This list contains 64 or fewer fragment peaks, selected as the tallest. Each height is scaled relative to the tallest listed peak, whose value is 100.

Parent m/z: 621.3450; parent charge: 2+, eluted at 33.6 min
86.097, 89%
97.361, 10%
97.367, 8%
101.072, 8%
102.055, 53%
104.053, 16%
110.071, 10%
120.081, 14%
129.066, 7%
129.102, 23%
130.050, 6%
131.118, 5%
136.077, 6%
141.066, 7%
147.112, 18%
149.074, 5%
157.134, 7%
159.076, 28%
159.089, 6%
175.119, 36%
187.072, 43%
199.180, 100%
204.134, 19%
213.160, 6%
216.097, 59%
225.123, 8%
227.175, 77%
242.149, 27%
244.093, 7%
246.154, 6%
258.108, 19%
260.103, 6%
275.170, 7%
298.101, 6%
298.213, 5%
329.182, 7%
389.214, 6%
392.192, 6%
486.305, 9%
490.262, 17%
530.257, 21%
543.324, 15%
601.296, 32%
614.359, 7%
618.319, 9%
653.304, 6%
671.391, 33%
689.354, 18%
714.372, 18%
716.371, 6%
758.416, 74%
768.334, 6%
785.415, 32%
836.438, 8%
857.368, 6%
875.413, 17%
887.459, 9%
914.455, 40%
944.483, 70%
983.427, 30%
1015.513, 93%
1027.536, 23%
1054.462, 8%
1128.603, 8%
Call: LLAGESGAGPITR, probability 99%
Molecular formula: C53H92N16O18
Intensity explained: 61%
Bond coverage: 10 of 12
Protein: 3-oxoacyl-[acyl-carrier-protein] synthase 2 (Pden_2904, A1B644)
Species: Paracoccus denitrificans
Precursor neutral mass: 1240.675 Da
Fragment matches: [(175.119, "y1"), (486.305, "y4"), (543.324, "y5"), (614.359, "y6"), (671.391, "y7"), (758.416, "y8"), (887.459, "y9"), (944.483, "y10"), (1015.513, "y11"), (1128.603, "y12"), (227.175, "b2"), (298.213, "b3"), (199.180, "a2"), (101.072, "AG-CO internal"), (129.066, "AG internal"), (159.076, "GE-CO internal"), (187.072, "GE internal"), (216.097, "SGA internal"), (258.108, "AGE internal"), (86.097, "imm. L/I"), (102.055, "imm. E")]
Another precursor seems to contribute: LQWDQGEEGEAQTNAGK (3+, m/z 620.95): y1 147.112, y2 204.134, b2 242.149, y3 275.170, y4 389.214, y5 490.262, y6 618.319, y7 689.354

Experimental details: The material is from Paracoccus denitrificans SD1. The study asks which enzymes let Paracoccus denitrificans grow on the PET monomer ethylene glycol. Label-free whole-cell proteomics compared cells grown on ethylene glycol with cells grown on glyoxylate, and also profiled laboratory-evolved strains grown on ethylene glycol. Experimental condition: material: cells. The proteins had been digested by trypsin. The spectra come from Orbitrap Exploris 480, and fragmentation was by HCD.